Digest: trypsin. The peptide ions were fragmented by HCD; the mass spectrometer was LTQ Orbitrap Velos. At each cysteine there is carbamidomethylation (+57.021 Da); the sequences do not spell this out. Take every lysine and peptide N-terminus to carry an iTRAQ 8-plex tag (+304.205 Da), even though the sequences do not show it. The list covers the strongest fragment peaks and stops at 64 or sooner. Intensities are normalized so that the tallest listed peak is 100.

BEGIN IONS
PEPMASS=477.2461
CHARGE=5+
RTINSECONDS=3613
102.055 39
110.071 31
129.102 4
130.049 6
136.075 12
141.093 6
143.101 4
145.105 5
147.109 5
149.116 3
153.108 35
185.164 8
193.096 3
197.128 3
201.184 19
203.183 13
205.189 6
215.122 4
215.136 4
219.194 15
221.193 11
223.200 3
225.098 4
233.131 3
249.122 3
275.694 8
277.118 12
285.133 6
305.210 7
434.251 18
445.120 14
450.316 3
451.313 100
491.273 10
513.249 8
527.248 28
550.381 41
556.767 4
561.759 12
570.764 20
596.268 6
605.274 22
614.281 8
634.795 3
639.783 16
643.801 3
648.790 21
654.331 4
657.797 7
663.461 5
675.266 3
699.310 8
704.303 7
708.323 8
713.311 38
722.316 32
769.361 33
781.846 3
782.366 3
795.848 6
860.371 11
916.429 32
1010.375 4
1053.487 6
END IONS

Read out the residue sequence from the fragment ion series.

The precursor appears at m/z 477.2461 with charge 5+; its neutral mass is 2381.194 Da.

y series read C-terminus first; origin at water plus a proton (19.018):
y1 451.313: +432.295 = K(+304.21)
y2 550.381: +99.068 = V
y3 663.461: +113.080 = L/I
Mass difference, last y ion to MH+: 1718.74 = unidentified residues

b ions: N-terminus first, starting mass one proton (1.007):
b1 434.251: +433.244 = E with the terminal +304.21
b2 491.273: +57.022 = G
b3 654.331: +163.058 = Y
b4 769.361: +115.030 = D
b5 916.429: +147.068 = F
b6 1053.487: +137.058 = H

b 1053.487 plus y 663.461 differs from the neutral mass plus two protons by 666.26 = unidentified residues

Result: EGYDFH[666.26]LVK, incomplete where a mass is shown. L stands for leucine or isoleucine, which have the same mass.

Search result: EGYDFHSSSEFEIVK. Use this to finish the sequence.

666.26: SSSEFE, 666.250 by calculation
Peptide mass: 2381.200 Da (calculated).

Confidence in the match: near certain
Peak annotations: [(102.055, "imm E"), (110.071, "imm H"), (136.075, "imm Y"), (225.098, "internal HS"), (249.122, "internal EF-CO"), (275.694, "y2++"), (277.118, "internal EF"), (285.133, "internal FH"), (305.210, "cleaved tag"), (434.251, "b1"), (451.313, "y1"), (491.273, "b2"), (527.248, "b6++"), (550.381, "y2"), (561.759, "b7-H2O++"), (570.764, "b7++"), (605.274, "b8-H2O++"), (614.281, "b8++"), (648.790, "b9-H2O++"), (654.331, "b3"), (657.797, "b9++"), (663.461, "y3"), (713.311, "b10-H2O++"), (722.316, "b10++"), (769.361, "b4"), (795.848, "b11++"), (860.371, "b12++"), (916.429, "b5"), (1053.487, "b6")]